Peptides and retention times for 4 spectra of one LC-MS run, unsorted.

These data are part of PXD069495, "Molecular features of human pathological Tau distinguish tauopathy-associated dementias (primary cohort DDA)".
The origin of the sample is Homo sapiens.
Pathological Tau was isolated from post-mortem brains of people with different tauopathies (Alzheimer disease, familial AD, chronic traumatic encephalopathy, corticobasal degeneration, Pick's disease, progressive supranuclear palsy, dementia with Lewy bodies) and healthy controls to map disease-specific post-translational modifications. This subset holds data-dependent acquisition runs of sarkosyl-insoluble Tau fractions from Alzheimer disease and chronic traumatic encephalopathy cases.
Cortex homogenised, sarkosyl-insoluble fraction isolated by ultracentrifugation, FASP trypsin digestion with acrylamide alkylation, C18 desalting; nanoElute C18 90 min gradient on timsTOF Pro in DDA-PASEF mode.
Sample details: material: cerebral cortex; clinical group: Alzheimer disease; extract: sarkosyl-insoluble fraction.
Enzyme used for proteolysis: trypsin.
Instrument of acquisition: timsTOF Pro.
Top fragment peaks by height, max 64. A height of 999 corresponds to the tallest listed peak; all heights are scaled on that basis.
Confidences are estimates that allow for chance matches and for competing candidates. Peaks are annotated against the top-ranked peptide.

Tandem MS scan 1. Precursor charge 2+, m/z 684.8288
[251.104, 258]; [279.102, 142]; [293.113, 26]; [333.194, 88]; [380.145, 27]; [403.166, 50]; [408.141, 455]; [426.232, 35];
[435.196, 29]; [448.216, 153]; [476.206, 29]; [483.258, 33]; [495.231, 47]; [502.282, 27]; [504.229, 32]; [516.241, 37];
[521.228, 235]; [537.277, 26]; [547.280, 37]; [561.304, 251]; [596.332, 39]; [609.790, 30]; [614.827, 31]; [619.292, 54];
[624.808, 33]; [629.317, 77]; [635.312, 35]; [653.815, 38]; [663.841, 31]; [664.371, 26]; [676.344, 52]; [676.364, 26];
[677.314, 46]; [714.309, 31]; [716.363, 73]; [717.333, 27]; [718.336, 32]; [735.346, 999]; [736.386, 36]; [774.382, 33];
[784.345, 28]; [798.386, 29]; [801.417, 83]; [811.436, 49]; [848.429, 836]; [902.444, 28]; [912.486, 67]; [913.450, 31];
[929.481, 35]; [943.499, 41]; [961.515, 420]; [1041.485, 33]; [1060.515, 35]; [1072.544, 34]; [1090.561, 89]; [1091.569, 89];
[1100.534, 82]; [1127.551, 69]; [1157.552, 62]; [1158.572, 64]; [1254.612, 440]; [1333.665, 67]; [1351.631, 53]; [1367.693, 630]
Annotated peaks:
ion	m/z
y(3) +GTR	333.194
y(4) +D	448.216
y(5) +L	561.304
y(6) +C[+71.0371]	735.346
y(7) +L	848.429
y(8) +L	961.515
y(9) +E	1090.561
b(2) +DY	279.102
b(3) +E	408.141
b(4) +L	521.228
y(6)-H2O	717.333
y(8)-H2O	943.499
y(9)-H2O	1072.544
y(9)-NH3 2+	537.277
a(2)	251.104
a(3)	380.145
YE internal	293.113
C[+71.0371]LD internal	403.166
y(9) M+1	1091.569
Hits:
* DYELLC[+71.0371]LDGTR, confident
Retention time: 67.9 min

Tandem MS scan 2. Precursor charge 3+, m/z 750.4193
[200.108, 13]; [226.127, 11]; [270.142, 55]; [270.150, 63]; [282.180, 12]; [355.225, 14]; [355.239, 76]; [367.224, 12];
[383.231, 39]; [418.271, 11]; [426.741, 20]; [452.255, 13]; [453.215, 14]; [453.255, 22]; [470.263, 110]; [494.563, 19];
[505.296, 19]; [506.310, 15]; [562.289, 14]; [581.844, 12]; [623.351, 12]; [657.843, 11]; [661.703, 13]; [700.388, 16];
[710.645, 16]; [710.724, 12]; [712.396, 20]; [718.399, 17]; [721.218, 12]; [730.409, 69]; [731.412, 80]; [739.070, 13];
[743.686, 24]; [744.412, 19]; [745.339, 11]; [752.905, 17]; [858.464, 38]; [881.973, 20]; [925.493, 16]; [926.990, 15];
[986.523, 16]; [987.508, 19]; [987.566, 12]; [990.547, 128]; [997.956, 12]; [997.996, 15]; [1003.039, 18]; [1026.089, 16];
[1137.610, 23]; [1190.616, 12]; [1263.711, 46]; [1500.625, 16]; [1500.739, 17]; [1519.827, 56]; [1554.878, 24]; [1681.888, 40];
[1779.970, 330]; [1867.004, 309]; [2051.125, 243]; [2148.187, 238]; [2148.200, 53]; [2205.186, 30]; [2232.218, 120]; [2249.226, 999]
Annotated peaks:
ion	m/z
y(4)	418.271
y(5) +S	505.296
y(7) +PQ	730.409
y(8) +Q	858.464
y(9) +Q	986.523
y(14)	1554.878
y(16) +PQ	1779.970
y(17) +S	1867.004
y(18) 2+ +L	990.547
y(19) +A	2051.125
y(20) +P	2148.187
b(3) +TPA	270.142
b(4) +L	383.231
b(5) +S	470.263
b(11) 2+	581.844
b(12) +T	1263.711
b(14) +QQ	1519.827
y(7)-H2O	712.396
y(16)-NH3 2+	881.973
y(17)-NH3 2+	925.493
b(5)-H2O	452.255
b(12)-H2O 2+	623.351
prec-H2O 3+	744.412
prec	2249.226
PAL internal	282.180
Hits:
* TPALSPQRPLTTQQPQSGTLK, confident
Retention time: 40.0 min

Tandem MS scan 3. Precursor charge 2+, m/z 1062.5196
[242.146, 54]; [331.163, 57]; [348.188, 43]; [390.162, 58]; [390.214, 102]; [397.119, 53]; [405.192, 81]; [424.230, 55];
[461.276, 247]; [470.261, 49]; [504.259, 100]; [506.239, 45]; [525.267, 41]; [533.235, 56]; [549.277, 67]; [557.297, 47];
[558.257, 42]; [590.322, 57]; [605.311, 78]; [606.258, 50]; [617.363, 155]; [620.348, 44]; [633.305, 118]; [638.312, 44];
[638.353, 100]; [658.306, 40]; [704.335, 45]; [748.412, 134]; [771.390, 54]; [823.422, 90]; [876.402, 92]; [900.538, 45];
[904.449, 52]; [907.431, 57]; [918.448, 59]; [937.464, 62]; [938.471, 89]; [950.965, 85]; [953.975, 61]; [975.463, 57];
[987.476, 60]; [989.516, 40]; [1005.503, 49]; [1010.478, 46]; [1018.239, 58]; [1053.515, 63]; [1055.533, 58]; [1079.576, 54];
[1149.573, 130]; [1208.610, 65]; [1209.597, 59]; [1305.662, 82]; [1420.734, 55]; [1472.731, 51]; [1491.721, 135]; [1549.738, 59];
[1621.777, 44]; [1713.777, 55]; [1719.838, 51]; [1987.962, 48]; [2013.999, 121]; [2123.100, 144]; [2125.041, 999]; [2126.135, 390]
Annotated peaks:
ion	m/z
y(3) +SNK	348.188
y(4) +L	461.276
y(6) +GV	617.363
y(7) +M	748.412
y(10) +NC[+71.0371]I	1149.573
y(12) +GV	1305.662
y(14) +AD	1491.721
y(16) +VE	1719.838
b(3) +FAW	405.192
b(4) +V	504.259
b(5) +E	633.305
b(6) +A	704.335
b(8) +DG	876.402
b(9) +V	975.463
y(3)-NH3	331.163
a(5)	605.311
prec-H2O 2+	1053.515
Hits:
* FAWVEADGVNC[+71.0371]IMGVLSNK, confident
Retention time: 97.8 min

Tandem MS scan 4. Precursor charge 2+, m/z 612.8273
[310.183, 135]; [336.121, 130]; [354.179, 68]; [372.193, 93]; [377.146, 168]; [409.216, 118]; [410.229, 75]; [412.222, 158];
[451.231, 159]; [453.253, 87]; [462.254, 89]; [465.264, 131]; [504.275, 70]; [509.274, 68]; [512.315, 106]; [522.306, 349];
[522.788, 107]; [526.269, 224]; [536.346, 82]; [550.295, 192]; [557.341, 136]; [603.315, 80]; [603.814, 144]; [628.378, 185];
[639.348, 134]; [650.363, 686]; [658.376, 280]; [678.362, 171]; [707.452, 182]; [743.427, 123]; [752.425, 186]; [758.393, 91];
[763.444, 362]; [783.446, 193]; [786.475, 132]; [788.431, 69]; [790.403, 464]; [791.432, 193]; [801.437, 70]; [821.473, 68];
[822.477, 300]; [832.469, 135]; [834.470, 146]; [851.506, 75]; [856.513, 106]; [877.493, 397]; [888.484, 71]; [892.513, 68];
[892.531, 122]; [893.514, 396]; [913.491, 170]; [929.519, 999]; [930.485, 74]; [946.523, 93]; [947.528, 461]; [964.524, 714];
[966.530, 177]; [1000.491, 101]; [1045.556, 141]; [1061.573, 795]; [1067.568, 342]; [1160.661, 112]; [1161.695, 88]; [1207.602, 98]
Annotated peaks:
ion	m/z
y(3) +FSR	409.216
y(4) +L	522.306
y(5) +Q	650.363
y(6) +L	763.444
y(7) +N	877.493
y(8) +S	964.524
y(9) +P	1061.573
y(8)-H2O	946.523
prec-H2O 2+	603.814
PSNL internal	412.222
Hits:
* YPSNLQLFSR, confident
Retention time: 57.2 min